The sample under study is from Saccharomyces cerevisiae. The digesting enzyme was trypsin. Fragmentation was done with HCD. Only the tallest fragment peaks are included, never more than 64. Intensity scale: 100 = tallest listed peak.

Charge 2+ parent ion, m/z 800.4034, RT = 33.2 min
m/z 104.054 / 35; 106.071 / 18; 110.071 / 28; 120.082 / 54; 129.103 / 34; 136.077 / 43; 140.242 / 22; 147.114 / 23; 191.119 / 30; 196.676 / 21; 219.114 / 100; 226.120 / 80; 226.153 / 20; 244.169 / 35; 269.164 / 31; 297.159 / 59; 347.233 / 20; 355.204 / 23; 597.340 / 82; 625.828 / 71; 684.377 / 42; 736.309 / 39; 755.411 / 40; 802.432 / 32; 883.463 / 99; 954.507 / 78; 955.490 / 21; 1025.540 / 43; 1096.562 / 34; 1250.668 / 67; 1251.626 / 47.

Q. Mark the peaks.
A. 147.114 [y1]; 244.169 [y2]; 597.340 [y5]; 684.377 [y6]; 755.411 [y7]; 883.463 [y9]; 954.507 [y10]; 1025.540 [y11]; 1096.562 [y12]; 1250.668 [y14]; 625.828 [y14²⁺]; 219.114 [b2]; 129.103 [y1-H2O]; 355.204 [y3-NH3]; 191.119 [a2]; 226.120 [internal-PQ]; 297.159 [internal-PGAA]; 104.054 [imm. M]; 120.082 [imm. F]

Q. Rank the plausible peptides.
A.
1. FAMPGAAAGAASPQQPK	almost certain, 99%